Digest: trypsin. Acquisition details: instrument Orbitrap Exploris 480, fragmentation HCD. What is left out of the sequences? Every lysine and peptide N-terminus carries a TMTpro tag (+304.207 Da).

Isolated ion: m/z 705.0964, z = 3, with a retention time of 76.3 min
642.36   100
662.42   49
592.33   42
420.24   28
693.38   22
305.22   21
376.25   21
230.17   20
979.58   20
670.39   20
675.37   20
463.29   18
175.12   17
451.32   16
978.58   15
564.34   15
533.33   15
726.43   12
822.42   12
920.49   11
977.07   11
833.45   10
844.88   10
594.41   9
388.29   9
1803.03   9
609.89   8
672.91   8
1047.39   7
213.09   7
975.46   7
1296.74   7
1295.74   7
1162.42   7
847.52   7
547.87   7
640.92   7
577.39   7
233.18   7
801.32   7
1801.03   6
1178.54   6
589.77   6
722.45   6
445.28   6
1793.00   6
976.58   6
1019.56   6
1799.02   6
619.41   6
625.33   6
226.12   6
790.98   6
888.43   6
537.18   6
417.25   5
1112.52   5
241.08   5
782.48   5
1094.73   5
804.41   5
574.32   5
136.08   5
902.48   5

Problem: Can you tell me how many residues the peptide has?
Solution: A total of 10 residues.

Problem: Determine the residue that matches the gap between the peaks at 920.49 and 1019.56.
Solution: Subtraction gives 99.07, which matches the residue mass of valine (V) (99.07).

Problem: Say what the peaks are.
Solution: 136.08 is imm Y; 305.22 is intact tag; 420.24 is b1; 451.32 is y1; 533.33 is b2; 547.87 is y4(2+); 619.41 is int SVK; 640.92 is y6(2+); 662.42 is y3; 670.39 is b3; 722.45 is y7(2+); 726.43 is b7(2+); 782.48 is int YSVK; 790.98 is y8(2+); 833.45 is b4; 847.52 is y9(2+); 902.48 is b5-H2O; 920.49 is b5; 1019.56 is b6; 1094.73 is y4

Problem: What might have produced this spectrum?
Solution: DIHYSVKPNK
Estimated confidence: confident, 99%
Other contenders: none in contention

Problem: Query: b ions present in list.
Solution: b1, b2, b3, b4, b5, b6 and b7.

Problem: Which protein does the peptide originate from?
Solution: Ribosome maturation protein SBDS (Sbds, P70122), residues 139 to 148.

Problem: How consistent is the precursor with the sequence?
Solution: +7.6 ppm, based on a calculated m/z of 705.0910.

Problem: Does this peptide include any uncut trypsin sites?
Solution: Count: 0.